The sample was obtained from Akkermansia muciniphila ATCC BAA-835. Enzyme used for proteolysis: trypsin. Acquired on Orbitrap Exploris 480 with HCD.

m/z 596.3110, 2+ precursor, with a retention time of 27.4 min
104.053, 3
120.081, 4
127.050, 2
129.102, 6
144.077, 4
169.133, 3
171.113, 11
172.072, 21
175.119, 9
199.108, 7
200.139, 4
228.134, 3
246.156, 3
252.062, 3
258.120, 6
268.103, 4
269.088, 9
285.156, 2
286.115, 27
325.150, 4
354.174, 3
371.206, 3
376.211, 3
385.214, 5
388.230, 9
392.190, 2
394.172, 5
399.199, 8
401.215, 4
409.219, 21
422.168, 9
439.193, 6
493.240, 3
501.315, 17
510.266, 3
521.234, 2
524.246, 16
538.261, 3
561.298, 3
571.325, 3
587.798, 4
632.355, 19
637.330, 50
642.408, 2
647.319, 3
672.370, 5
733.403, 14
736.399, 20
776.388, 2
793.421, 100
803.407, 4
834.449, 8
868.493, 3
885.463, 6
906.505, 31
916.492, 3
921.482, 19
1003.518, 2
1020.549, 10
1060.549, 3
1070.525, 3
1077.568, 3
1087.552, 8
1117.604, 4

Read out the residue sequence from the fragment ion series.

Neutral precursor mass: 1190.607 Da, from m/z 596.3110 at charge 2+.

The y-ion series, read from the C-terminus, with a start of 19.018 (water plus a proton):
y1 175.119: +156.101 = R
y2 246.156: +71.037 = A
y3 409.219: +163.063 = Y
y4 524.246: +115.027 = D
y5 637.330: +113.084 = L/I
y6 736.399: +99.069 = V
y7 793.421: +57.022 = G
y8 906.505: +113.084 = L/I
y9 1020.549: +114.044 = N
y10 1077.568: +57.019 = G
MH+ - last y ion: 114.05 = N

b series, read from the N-terminus, starting from a proton (1.007):
b2 172.072: +171.065 = a gap, perhaps G + N
b3 286.115: +114.043 = N
b4 399.199: +113.084 = L/I

With a calculated mass of 1190.604 Da, NGNLGVLDYAR is the matched peptide. Note that the steps do not separate L from I.

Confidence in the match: 99%
Peak annotations: 175.119: y1, 246.156: y2, 409.219: y3, 524.246: y4, 637.330: y5, 736.399: y6, 793.421: y7, 906.505: y8, 1020.549: y9, 1077.568: y10, 172.072: b2, 286.115: b3, 399.199: b4, 392.190: y3-NH3, 776.388: y7-NH3, 1003.518: y9-NH3, 1060.549: y10-NH3, 268.103: b3-H2O, 269.088: b3-NH3, 439.193: b5-NH3, 538.261: b6-NH3, 144.077: a2, 258.120: a3, 371.206: a4, 587.798: p-NH3++, 171.113: int LG, 200.139: int NL-CO, 228.134: int NL, 285.156: int GNL
Likely interfering peptide: TPPKFTPVSTTMLVNR, charge 3, m/z 597.00; its peaks: 199.108: b2, 388.230: y3, 501.315: y4, 571.325: b5, 632.355: y5, 672.370: b6, 733.403: y6, 834.449: y7, 868.493: b8, 921.482: y8, 1117.604: y10